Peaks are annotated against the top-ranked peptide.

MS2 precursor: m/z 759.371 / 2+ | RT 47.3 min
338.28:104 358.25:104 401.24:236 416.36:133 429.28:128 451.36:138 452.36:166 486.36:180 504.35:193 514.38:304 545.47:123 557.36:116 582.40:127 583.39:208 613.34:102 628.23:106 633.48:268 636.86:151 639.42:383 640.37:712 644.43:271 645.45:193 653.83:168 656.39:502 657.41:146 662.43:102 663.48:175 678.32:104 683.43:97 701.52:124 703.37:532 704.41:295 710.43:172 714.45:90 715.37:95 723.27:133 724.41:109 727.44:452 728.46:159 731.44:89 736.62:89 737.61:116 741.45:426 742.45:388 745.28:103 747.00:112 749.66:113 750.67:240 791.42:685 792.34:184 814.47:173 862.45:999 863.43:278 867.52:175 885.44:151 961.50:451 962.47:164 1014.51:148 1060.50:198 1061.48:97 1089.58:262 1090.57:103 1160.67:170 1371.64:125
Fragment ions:
504.35,y_4
633.48,y_5
704.41,y_6
791.42,y_7
862.45,y_8
961.50,y_9
1089.58,y_10
545.47,y_10++
1160.67,y_11
358.25,b_3
429.28,b_4
557.36,b_5
656.39,b_6
727.44,b_7
814.47,b_8
885.44,b_9
1014.51,b_10
1371.64,b_13
486.36,y_4-H2O
639.42,b_6-NH3
710.43,b_7-NH3
867.52,b_9-H2O
401.24,a_4
750.67,precursor-H2O++
657.41,b_6 isotope
728.46,b_7 isotope
792.34,y_7 isotope
863.43,y_8 isotope
962.47,y_9 isotope
1090.57,y_10 isotope
Proposed sequence: DIEAQVASAEDLEK
Probability: 0.99
Mods: none; Formula: C63H104N16O27; Theoretical neutral mass: 1516.7257 Da; Matched intensity: 56%; Bonds covered: 9 of 13; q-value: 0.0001

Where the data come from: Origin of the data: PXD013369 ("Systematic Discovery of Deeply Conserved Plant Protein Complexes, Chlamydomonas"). This one is from Chlamydomonas reinhardtii. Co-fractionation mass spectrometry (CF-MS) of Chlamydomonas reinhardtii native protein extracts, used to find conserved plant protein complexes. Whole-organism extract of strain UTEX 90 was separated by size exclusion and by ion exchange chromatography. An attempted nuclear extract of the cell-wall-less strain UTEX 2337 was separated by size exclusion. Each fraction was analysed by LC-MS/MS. Native lysis (liquid N2 grinding, freeze-thaw, NP40 buffer, sonication) or CelLytic PN nuclear extraction; SEC (BioSep-SEC-s4000) or mixed-bed ion exchange (PolyWAX-PolyWAX-PolyCAT); trypsin digestion (SP3 or in solution); C18 desalting; 75 min topspeed CID LC-MS/MS on Orbitrap Fusion or Fusion Lumos. Proteins were cut into peptides with trypsin. Note that fragmentation was by CID. The fragment scans are low resolution (about ±0.5 m/z).